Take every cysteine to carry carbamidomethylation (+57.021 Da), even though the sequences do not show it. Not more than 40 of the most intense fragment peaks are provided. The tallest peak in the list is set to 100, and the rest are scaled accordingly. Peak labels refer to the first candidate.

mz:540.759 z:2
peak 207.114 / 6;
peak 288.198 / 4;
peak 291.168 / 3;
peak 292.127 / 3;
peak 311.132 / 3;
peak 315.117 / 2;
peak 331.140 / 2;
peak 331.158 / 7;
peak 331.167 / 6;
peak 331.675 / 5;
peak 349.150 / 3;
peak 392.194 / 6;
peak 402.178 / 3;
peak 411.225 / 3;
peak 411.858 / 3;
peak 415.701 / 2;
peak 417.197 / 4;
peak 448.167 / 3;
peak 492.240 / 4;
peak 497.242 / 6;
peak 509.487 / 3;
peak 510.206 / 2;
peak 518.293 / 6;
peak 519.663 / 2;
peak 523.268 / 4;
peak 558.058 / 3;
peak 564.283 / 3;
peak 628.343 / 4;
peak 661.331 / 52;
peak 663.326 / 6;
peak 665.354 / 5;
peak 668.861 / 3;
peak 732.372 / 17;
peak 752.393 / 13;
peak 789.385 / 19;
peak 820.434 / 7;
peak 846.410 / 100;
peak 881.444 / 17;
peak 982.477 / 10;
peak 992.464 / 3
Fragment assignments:
291.168 → y3 +GSK
564.283 → y5 +SW
661.331 → y6 +P
331.167 → y6²⁺
732.372 → y7 +A
789.385 → y8 +G
846.410 → y9 +G
497.242 → y10²⁺ +F
292.127 → b3 +SFG
349.150 → b4 +G
331.140 → b4-H2O
402.178 → b5-H2O
207.114 → a2
Sequences that fit: {"SFGGAPSWGSK": "very high, 99%"}
Bond coverage: 7 of 10 | Protein: Pirin-like protein CC_1473 (CC_1473, P58113) | Protein positions: 122-132 | Organism: Caulobacter vibrioides | Measured neutral mass: 1079.503 Da

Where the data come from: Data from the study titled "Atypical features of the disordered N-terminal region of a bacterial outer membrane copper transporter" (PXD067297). The sample was taken from Caulobacter vibrioides NA1000. The sample: strain: NA1000; medium: PYE. Protease: trypsin. The mass spectrometer was timsTOF Pro.